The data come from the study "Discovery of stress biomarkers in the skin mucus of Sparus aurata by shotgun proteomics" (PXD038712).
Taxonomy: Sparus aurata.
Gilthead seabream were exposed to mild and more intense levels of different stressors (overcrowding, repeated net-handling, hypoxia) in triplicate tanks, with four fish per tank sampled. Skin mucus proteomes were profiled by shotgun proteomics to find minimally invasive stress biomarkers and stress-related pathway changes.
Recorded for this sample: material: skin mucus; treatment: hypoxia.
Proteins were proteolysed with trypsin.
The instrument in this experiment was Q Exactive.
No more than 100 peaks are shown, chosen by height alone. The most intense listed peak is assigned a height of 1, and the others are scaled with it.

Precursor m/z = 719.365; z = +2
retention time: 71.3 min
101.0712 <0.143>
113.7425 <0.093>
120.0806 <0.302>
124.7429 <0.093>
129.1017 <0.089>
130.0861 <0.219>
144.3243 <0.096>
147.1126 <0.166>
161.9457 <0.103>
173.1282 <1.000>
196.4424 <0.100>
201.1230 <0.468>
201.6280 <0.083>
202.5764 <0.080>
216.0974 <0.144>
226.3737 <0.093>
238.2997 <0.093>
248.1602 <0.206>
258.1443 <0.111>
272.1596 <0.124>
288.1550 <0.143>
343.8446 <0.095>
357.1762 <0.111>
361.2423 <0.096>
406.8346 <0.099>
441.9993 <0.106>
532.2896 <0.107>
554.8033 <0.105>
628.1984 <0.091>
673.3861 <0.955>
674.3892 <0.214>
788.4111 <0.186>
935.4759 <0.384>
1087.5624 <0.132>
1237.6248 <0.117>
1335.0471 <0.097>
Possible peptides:
1. SLSSQFDPNTLTK	99%
Modified residues: none | Calculated monoisotopic mass: 1436.7147 Da | Matched intensity: 70% | Bond coverage: 8 of 12 | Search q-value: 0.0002 | Protein: Phosphoinositide phospholipase C (PLCD1, A0A671XDQ2) | Residues: 669-681 | Measured neutral mass: 1436.715 Da | Order not fixed by the main ion series: S1-L2, S4-Q5, P8-T10
Ions assigned:
101.0712: immonium Q
120.0806: immonium F
129.1017: y1-H2O
130.0861: y1-NH3
147.1126: y1
173.1282: a2
201.1230: b2
216.0974: SQ internal
248.1602: y2
288.1550: b3
357.1762: b4-H2O
361.2423: y3
673.3861: y6
674.3892: y6 isotope
788.4111: y7
935.4759: y8